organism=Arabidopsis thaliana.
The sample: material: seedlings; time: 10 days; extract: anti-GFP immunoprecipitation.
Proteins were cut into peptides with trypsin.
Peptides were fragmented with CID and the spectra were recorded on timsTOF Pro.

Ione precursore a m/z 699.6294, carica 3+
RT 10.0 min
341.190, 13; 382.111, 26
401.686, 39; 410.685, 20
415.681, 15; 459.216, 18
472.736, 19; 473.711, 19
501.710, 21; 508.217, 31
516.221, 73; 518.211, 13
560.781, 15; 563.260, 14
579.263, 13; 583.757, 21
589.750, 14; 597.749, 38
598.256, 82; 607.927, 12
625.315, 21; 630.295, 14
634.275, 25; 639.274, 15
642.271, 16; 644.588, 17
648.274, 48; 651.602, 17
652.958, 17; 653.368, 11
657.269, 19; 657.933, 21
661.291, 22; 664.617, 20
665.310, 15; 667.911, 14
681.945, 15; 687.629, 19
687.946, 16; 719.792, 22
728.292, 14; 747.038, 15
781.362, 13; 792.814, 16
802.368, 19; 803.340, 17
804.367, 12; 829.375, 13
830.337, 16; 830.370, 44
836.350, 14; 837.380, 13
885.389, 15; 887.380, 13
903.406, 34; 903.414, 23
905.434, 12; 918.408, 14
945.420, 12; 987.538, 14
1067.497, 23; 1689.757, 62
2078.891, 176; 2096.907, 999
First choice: DEYERHNSYTC[+57.0215]EATH[+57.0215]K
Reliability: moderate
Runners-up: DEYERHNSYTC[+57.0215]EATHK[+57.0215] (very low)
Labelled peaks (top candidate):
b8++: 516.221
y13: 1689.757
b10++: 648.274
y6++: 401.686
b9++: 597.749
y7: 903.406
y10++: 634.275
y15+++: 661.291
y6: 802.368
b12++: 792.814
b6: 830.337
b6++: 415.681
y7-H2O: 885.389
b10-H2O++: 639.274
b11++: 728.292
y14-NH3++: 918.408
y2: 341.190